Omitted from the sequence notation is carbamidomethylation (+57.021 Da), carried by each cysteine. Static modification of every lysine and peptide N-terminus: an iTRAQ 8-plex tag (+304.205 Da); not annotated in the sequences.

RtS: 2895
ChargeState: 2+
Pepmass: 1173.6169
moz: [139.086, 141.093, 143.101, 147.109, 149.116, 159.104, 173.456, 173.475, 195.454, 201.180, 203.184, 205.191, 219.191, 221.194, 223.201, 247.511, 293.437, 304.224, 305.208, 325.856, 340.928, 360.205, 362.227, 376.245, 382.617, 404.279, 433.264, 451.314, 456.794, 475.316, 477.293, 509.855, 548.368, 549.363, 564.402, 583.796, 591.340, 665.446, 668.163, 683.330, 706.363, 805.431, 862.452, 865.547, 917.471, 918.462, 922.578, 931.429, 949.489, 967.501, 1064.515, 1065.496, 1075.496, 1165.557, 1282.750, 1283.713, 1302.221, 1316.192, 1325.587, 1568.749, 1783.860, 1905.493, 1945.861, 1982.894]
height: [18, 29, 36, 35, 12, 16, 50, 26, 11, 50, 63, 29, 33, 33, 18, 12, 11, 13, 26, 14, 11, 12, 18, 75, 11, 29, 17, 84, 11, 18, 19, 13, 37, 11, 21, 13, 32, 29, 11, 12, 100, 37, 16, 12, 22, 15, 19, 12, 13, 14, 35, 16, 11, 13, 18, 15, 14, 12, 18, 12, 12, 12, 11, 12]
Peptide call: ATNDVGSDTCVGSITLK
Match confidence: 0.99
Mods: only the fixed ones | Chemical formula: C84[13C]14H168N26[15N]2O35S | Precursor error: -7.1 ppm | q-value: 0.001 | Observed mass: 2345.219 Da
Explained peaks:
- 305.208: intact tag
- 376.245: b1
- 451.314: y1
- 477.293: b2
- 564.402: y2
- 591.340: b3
- 665.446: y3
- 706.363: b4
- 805.431: b5
- 862.452: b6
- 865.547: y5
- 922.578: y6
- 949.489: b7
- 1064.515: b8
- 1165.557: b9
- 1282.750: y9
- 1325.587: b10

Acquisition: Sample from Sus scrofa domesticus. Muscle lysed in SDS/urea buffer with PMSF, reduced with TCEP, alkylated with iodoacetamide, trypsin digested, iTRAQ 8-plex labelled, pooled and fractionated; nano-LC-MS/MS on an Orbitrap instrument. Recorded for this sample: run type: fraction series; strain: Duroc x Landrace x Large White crossbred; material: longissimus dorsi skeletal muscle; multiplexed diets: control (1.31% lysine), lysine deficiency (0.83% lysine), lysine rescue, pooled reference; fraction: 12. Enzyme used for proteolysis: trypsin. Fragment spectra were generated by HCD and measured on Orbitrap Fusion.